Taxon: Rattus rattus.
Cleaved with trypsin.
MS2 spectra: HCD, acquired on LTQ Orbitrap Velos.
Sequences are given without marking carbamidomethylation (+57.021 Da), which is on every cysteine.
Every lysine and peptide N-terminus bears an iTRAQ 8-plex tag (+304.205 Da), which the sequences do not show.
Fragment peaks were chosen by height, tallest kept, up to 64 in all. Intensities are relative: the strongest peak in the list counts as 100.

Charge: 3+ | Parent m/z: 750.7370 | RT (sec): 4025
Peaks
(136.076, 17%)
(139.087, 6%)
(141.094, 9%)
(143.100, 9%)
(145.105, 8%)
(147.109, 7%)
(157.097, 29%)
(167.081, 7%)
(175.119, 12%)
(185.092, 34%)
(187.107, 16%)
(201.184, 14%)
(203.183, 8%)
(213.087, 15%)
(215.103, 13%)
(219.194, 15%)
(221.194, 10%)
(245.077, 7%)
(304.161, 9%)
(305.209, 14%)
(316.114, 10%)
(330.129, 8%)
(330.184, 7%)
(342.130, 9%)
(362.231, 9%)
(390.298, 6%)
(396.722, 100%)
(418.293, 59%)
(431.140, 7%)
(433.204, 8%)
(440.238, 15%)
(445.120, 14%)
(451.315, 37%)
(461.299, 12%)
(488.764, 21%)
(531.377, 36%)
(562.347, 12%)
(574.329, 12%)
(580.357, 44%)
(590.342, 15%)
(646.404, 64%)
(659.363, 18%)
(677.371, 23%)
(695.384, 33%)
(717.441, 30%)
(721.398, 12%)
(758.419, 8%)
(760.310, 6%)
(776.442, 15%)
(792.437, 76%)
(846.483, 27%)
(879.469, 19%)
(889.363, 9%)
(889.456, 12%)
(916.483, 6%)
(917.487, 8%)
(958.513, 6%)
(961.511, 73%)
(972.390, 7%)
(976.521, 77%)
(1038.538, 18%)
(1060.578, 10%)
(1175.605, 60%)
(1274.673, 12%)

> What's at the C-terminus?
The residue is lysine (K).

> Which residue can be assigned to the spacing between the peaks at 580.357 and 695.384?
Peak-to-peak difference 115.027; matches aspartate (D), residue mass 115.027.

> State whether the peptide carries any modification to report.
None to report.

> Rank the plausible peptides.
* LLDAEDVDVPSPDEK (prob. 99%)

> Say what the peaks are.
* 451.315 = y1
* 580.357 = y2
* 695.384 = y3
* 792.437 = y4
* 396.722 = y4(2+)
* 879.469 = y5
* 440.238 = y5(2+)
* 976.521 = y6
* 488.764 = y6(2+)
* 418.293 = b1
* 531.377 = b2
* 646.404 = b3
* 717.441 = b4
* 846.483 = b5
* 961.511 = b6
* 1060.578 = b7
* 1175.605 = b8
* 1274.673 = b9
* 562.347 = y2-18
* 677.371 = y3-18
* 958.513 = y6-18
* 390.298 = a1
* 157.097 = int. PS-28
* 167.081 = int. PS-18
* 185.092 = int. PS
* 187.107 = int. DV-28
* 213.087 = int. PD
* 215.103 = int. DV
* 245.077 = int. ED
* 316.114 = int. DAE
* 330.129 = int. DVD
* 342.130 = int. PDE
* 431.140 = int. DAED
* 305.209 = tag ion

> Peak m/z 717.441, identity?
The identity of the m/z 717.441 peak is b4: the first 4 residues (LLDA), charge 1+.

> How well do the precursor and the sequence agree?
theoretical_mz=750.7369; error=+0.2 ppm.